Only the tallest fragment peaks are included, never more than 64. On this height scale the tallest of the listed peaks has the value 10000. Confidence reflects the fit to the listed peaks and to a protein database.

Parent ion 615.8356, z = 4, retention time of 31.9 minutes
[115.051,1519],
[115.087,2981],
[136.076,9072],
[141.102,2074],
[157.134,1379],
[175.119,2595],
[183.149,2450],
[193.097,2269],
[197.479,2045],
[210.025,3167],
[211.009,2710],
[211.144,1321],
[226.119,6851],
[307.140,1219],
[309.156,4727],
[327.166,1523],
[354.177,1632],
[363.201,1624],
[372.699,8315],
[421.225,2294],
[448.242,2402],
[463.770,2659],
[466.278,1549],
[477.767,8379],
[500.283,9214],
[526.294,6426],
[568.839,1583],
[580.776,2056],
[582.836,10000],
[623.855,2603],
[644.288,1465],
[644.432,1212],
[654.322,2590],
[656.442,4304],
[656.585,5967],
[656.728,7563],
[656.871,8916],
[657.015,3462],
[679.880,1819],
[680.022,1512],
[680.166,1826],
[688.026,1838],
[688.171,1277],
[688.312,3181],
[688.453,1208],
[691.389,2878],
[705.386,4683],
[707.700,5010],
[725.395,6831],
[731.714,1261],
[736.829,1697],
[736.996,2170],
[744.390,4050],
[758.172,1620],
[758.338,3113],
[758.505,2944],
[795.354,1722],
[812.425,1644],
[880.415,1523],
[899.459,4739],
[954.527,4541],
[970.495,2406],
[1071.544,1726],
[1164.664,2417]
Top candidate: RPGHPAQPLPLPQTASSPQPQQK
Estimated confidence: near certain, 99%
Mods: none
Elemental formula: C108H174N34O32
Theoretical neutral mass: 2459.3033 Da
Error: +4.0 ppm
Explained intensity: 40%
Backbone bonds with an ion: 12 of 22
Protein match: PH domain leucine-rich repeat-containing protein phosphatase 1 (PHLPP1, O60346)
Observed mass: 2459.313 Da
Peak labels:
309.156 → internal PQT-H2O
327.166 → internal PQT
354.177 → internal QPQ
363.201 → y6(2+)
372.699 → b7(2+)
421.225 → b8(2+)
448.242 → b4
477.767 → b9(2+)
500.283 → y4
526.294 → b10(2+)
582.836 → b11(2+)
725.395 → y6
744.390 → b7
812.425 → y7
899.459 → y8
954.527 → b9
970.495 → y9
1071.544 → y10
1164.664 → b11

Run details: The sample comes from Homo sapiens. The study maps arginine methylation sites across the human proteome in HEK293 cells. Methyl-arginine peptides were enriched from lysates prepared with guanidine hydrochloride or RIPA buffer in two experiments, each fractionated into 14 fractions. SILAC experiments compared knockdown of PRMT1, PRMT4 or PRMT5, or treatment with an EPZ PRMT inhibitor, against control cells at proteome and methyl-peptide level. Sample details: strain: HEK293; material: cells; fraction: 07. Protein cleavage by trypsin. Fragmentation = HCD.